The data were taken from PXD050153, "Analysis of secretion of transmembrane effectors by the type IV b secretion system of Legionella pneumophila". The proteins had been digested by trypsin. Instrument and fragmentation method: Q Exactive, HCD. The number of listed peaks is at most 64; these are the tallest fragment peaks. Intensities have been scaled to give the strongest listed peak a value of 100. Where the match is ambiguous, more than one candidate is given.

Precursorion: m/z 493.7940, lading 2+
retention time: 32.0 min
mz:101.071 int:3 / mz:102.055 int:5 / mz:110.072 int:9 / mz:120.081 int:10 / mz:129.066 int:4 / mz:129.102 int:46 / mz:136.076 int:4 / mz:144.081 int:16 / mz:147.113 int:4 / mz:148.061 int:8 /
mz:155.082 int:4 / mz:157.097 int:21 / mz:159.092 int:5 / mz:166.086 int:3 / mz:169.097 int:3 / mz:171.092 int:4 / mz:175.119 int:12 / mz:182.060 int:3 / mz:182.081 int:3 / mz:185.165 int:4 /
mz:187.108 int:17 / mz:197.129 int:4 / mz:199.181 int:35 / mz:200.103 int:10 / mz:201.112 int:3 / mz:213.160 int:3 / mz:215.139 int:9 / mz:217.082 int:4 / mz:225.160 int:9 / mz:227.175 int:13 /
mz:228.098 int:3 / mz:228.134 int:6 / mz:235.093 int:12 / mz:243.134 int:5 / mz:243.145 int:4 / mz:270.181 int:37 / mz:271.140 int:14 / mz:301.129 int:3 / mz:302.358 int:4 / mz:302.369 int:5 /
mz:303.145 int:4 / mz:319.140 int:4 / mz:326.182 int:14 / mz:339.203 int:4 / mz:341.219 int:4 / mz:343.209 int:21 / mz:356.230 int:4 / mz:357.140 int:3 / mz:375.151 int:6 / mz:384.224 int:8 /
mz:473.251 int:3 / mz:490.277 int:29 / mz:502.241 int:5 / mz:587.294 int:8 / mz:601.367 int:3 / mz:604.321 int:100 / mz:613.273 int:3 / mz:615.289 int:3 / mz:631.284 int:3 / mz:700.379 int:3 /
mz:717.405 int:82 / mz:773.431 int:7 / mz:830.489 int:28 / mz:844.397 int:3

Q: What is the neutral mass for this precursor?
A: In daltons, 985.573, from (m/z − 1.00728) × 2.

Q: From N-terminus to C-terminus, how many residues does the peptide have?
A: Length: 9 residues.

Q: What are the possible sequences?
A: GVIINFPAR
Reliability: 0.99

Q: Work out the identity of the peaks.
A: {"imm. F": 120.081, "a2": 129.102, "b2": 157.097, "int PA": 169.097, "y1": 175.119, "int VI-CO": 185.165, "int II-CO": 199.181, "int VI": 213.160, "int II": 227.175, "int IN": 228.134, "b3": 270.181, "y3-NH3": 326.182, "int IIN": 341.219, "y3": 343.209, "y4-NH3": 473.251, "y4": 490.277, "y5-NH3": 587.294, "y5": 604.321, "y6-NH3": 700.379, "y6": 717.405, "y7": 830.489}

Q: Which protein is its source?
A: Acyl-coenzyme A dehydrogenase (yafH, A0A378K5Q8), residues 661 to 669; it is shared, with other genes numbering 5.

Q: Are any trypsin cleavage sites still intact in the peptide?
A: No.